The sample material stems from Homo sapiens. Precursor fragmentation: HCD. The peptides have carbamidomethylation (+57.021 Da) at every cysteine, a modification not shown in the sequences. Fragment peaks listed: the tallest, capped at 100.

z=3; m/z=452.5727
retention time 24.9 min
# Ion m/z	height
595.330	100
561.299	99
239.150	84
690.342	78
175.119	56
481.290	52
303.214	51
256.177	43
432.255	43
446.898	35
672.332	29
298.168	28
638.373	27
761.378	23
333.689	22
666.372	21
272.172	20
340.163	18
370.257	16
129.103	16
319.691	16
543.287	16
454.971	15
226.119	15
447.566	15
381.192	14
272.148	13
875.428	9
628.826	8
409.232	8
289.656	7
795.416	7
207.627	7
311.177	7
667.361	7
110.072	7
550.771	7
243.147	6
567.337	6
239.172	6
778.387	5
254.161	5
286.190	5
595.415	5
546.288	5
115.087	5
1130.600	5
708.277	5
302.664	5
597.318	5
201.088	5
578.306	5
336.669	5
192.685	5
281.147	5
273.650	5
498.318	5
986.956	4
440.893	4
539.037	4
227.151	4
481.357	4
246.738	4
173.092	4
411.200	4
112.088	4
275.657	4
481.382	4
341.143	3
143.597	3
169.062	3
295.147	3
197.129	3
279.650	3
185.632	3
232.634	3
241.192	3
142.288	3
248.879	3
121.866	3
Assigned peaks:
| m/z | ion |
|---|---|
| 175.119 | y1 +R |
| 303.214 | y2 +K |
| 432.255 | y3 +E |
| 561.299 | y4 +E |
| 690.342 | y5 +E |
| 761.378 | y6 +A |
| 381.192 | y6++ |
| 875.428 | y7 +N |
| 550.771 | y9++ +PQ |
| 628.826 | y10++ +R |
| 256.177 | b2 +VR |
| 481.290 | b4 +PQ |
| 595.330 | b5 +N |
| 298.168 | b5++ |
| 666.372 | b6 +A |
| 333.689 | b6++ |
| 795.416 | b7 +E |
| 286.190 | y2-NH3 |
| 143.597 | y2-NH3++ |
| 207.627 | y3-H2O++ |
| 543.287 | y4-H2O |
| 272.148 | y4-H2O++ |
| 672.332 | y5-H2O |
| 336.669 | y5-H2O++ |
| 239.150 | b2-NH3 |
| 232.634 | b4-NH3++ |
| 578.306 | b5-NH3 |
| 289.656 | b5-NH3++ |
| 778.387 | b7-NH3 |
| 567.337 | a5 |
| 638.373 | a6 |
| 446.898 | precursor-NH3+++ |
| 173.092 | internal AE-CO |
| 201.088 | internal AE |
| 226.119 | internal PQ |
| 254.161 | internal RP |
| 340.163 | internal PQN |
| 411.200 | internal PQNA |
| 112.088 | immonium R-NH3 |
Putative peptide: VRPQNAEEEKR (almost certain, 99%)
PTMs: none; Chemical formula: C55H94N20O20; Monoisotopic mass: 1354.6953 Da; Precursor error: +0.7 ppm; Matched intensity: 79%; Bond coverage: 9 of 10; Protein: Zinc transporter SLC39A7 (SLC39A7, Q92504); Location: 301-311; Taxon: Homo sapiens